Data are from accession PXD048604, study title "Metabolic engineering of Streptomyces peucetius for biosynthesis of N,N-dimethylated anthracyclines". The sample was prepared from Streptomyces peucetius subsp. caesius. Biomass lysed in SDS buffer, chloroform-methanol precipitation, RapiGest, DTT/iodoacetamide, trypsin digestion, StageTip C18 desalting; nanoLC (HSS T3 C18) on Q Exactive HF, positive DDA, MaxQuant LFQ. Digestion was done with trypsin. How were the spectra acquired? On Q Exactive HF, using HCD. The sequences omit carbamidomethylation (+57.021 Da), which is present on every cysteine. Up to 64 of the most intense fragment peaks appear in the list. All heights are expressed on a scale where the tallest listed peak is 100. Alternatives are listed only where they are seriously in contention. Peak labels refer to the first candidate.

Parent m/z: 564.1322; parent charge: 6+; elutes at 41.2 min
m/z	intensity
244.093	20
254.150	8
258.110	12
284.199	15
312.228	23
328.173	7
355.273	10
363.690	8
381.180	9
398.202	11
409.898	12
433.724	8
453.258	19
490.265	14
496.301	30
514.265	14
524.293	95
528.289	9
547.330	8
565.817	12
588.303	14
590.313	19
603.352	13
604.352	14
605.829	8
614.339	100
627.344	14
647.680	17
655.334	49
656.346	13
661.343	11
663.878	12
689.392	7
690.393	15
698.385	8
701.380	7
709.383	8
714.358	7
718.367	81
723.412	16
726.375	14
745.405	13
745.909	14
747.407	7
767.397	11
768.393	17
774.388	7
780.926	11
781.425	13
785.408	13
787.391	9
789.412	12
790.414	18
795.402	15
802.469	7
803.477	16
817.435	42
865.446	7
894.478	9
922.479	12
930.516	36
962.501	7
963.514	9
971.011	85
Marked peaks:
| m/z | ion |
|---|---|
| 723.412 | y7 |
| 565.817 | y11(2+) |
| 614.339 | y12(2+) +P |
| 409.898 | y12(3+) |
| 663.878 | y13(2+) +V |
| 745.405 | y14(2+) +Y |
| 780.926 | y15(2+) +A |
| 922.479 | y18(2+) +GPE |
| 971.011 | y19(2+) +P |
| 647.680 | y19(3+) |
| 709.383 | y21(3+) +GK |
| 785.408 | y23(3+) +DL |
| 453.258 | b5 |
| 524.293 | b6 +A |
| 655.334 | b7 +M |
| 328.173 | b7(2+) |
| 726.375 | b8 +A |
| 363.690 | b8(2+) |
| 718.367 | b23(3+) |
| 528.289 | y10-H2O(2+) |
| 605.829 | y12-NH3(2+) |
| 962.501 | y19-NH3(2+) |
| 795.402 | b9-H2O |
| 398.202 | b9-H2O(2+) |
| 433.724 | b10-H2O(2+) |
| 496.301 | a6 |
| 627.344 | a7 |
| 254.150 | int. VPG |
| 258.110 | int. AAD |
| 381.180 | int. PGPE |
| 745.909 | y14(2+)+i |
| 781.425 | y15(2+)+i |
Interpretation: RAPAGAMASAAADLGKPGPEAYVPGHGRPSLPGPR, strong, 90%
Molecular formula: C147H235N47O43S
Calculated monoisotopic mass: 3378.7368 Da
Mass error: +3.8 ppm
Backbone bonds with an ion: 14 of 34
Neutral mass: 3378.750 Da